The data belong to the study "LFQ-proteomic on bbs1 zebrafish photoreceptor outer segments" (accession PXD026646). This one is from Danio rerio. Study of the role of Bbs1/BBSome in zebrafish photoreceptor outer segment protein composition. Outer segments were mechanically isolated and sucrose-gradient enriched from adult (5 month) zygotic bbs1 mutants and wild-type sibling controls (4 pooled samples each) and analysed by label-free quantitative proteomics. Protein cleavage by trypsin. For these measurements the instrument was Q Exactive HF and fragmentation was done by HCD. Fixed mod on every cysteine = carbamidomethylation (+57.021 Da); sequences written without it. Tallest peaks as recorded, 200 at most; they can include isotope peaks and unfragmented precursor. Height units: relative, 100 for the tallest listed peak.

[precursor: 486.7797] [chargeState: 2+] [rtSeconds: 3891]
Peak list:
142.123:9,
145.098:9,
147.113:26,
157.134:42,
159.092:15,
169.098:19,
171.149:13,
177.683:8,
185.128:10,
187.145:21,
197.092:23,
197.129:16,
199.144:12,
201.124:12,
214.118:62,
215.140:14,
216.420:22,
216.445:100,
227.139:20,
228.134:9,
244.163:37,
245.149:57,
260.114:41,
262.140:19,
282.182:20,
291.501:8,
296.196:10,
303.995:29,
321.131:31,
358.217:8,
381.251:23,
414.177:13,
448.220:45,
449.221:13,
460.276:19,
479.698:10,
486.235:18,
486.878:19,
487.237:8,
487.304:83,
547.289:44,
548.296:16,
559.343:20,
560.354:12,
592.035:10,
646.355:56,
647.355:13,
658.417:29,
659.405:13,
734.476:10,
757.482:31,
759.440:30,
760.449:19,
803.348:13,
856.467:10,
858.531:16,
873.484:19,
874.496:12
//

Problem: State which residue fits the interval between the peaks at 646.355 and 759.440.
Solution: The step is 113.085; leucine or isoleucine (L/I) has residue mass 113.084 and matches it.

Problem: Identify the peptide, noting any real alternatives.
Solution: VNIVVWDK (high)

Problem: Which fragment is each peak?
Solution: 147.113 [y1]; 262.140 [y2]; 448.220 [y3]; 547.289 [y4]; 646.355 [y5]; 759.440 [y6]; 873.484 [y7]; 214.118 [b2]; 197.092 [b2-NH3]; 159.092 [imm W]; 449.221 [y3 13C]; 548.296 [y4 13C]; 647.355 [y5 13C]; 760.449 [y6 13C]; 874.496 [y7 13C]
Further peaks fit a co-eluting peptide: LTVVVLEAK (2+, m/z 486.31): 215.140 [b2]; 460.276 [y4]; 559.343 [y5]; 658.417 [y6]; 757.482 [y7]; 858.531 [y8]